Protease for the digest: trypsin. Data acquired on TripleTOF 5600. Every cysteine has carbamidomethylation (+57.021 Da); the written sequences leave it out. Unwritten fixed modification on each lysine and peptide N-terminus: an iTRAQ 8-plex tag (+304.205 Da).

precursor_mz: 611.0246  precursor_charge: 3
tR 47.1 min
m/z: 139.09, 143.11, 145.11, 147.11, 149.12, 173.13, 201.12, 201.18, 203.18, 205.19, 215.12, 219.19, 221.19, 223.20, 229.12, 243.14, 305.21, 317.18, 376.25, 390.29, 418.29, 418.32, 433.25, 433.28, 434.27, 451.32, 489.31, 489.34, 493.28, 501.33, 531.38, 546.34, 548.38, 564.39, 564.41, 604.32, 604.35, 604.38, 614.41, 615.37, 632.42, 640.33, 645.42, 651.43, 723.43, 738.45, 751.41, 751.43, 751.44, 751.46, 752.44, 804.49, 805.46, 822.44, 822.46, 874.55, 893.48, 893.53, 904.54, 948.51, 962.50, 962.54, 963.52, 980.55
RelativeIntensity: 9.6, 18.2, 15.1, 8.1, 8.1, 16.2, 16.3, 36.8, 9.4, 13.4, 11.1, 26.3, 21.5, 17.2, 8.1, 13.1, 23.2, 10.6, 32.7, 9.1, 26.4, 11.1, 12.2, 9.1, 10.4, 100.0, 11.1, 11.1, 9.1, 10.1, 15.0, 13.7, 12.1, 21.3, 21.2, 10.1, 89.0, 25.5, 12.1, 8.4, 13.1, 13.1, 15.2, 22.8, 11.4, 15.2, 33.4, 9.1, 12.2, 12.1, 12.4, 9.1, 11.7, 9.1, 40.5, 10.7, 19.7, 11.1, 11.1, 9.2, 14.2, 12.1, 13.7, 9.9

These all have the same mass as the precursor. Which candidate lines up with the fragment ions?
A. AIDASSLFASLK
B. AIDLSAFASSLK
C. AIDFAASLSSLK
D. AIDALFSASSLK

Answer: C
b and y ion matches: 7 for A, 7 for B, 10 for C and 7 for D.

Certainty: firm, 99%
Fragment assignments: 451.32 [y1] | 564.41 [y2] | 651.43 [y3] | 738.45 [y4] | 376.25 [b1] | 489.34 [b2] | 604.35 [b3] | 751.43 [b4] | 822.46 [b5] | 980.55 [b7] | 962.54 [b7-H2O] | 723.43 [a4]